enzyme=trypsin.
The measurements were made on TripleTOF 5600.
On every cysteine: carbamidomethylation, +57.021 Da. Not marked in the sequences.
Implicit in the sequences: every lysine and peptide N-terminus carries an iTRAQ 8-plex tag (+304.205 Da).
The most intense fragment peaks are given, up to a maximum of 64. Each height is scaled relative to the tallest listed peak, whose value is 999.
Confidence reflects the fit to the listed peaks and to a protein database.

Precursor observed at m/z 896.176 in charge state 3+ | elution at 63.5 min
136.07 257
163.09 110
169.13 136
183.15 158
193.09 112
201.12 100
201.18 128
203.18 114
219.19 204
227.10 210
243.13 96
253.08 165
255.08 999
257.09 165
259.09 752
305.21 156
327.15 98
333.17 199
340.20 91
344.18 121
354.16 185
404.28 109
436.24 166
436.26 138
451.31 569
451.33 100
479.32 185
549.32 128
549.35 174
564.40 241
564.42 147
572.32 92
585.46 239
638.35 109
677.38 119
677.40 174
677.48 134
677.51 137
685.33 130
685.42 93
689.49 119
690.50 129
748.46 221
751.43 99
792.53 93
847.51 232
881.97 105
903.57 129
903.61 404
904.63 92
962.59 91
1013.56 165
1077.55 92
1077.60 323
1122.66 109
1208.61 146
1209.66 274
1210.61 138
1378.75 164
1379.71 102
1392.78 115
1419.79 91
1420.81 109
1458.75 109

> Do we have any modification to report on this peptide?
Modifications to report: none.

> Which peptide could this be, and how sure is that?
MIQAVDDMLGYEIPELLK [99%]

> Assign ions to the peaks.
[(451.31, "y1"), (549.35, "b2"), (564.40, "y2"), (677.40, "b3"), (677.48, "y3"), (847.51, "b5"), (903.57, "y5"), (1077.55, "b7"), (1208.61, "b8")]

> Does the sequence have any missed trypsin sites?
No missed cleavages.

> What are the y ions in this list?
y1, y2, y3 and y5.

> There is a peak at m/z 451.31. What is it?
m/z 451.31 corresponds to y1, i.e. the last residue (K), charge 1+.

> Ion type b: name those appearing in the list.
b2, b3, b5, b7 and b8.